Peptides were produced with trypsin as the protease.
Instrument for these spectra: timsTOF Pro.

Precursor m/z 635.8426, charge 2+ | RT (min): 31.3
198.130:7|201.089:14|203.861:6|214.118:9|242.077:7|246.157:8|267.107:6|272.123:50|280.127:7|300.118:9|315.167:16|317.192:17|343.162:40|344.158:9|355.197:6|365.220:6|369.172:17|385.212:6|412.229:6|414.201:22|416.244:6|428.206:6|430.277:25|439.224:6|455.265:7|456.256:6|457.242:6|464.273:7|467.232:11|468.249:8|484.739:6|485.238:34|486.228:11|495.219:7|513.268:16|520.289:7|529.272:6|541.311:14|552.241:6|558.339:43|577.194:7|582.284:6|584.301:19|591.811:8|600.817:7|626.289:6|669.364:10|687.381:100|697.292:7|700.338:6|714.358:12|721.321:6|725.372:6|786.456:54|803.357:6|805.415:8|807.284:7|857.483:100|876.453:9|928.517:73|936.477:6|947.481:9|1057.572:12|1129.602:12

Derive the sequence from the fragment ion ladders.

With m/z 635.8426 and charge 2+, the precursor has a neutral mass of 1269.671 Da.

y ladder from the C-terminus, baseline water + proton = 19.018:
y2 246.157: +227.139 = a gap (could be A + R, or L/I + N, or Q + V, in either order)
y3 317.192: +71.035 = A
y4 430.277: +113.085 = L/I
y5 558.339: +128.062 = Q
y6 687.381: +129.042 = E
y7 786.456: +99.075 = V
y8 857.483: +71.027 = A
y9 928.517: +71.034 = A
y10 1057.572: +129.055 = E
Whole peptide (MH+) minus the last y ion: 213.11 = a gap (could be G + R, or N + V, in either order)

b series, N-terminal end first, starting from the mass of a proton (1.007):
b(n) 214.118: +213.111 = a gap (could be G + R, or N + V, in either order)
b(n) 343.162: +129.044 = E
b(n) 414.201: +71.039 = A
b(n) 485.238: +71.037 = A
b(n) 584.301: +99.063 = V

That gives (213.111 Da)EAAVEQLA(227.139 Da); these steps do not settle the rest. L = Leu or Ile.

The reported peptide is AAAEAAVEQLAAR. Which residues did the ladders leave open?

AAA weighs 213.111, for the gap of 213.111.
AR weighs 227.138, for the gap of 227.139.
Whole peptide: calculated 1269.668 Da, measured 1269.671.

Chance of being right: 0.99
Explained peaks: 246.157 is y2; 317.192 is y3; 430.277 is y4; 558.339 is y5; 687.381 is y6; 786.456 is y7; 857.483 is y8; 928.517 is y9; 1057.572 is y10; 214.118 is b3; 343.162 is b4; 414.201 is b5; 485.238 is b6; 584.301 is b7; 541.311 is y5-NH3; 669.364 is y6-H2O; 385.212 is y7-NH3²⁺; 456.256 is y9-NH3²⁺; 520.289 is y10-H2O²⁺; 591.811 is y12-NH3²⁺; 467.232 is b6-H2O; 936.477 is b10-H2O; 315.167 is a4; 457.242 is a6; 201.089 is AE internal; 272.123 is AAE internal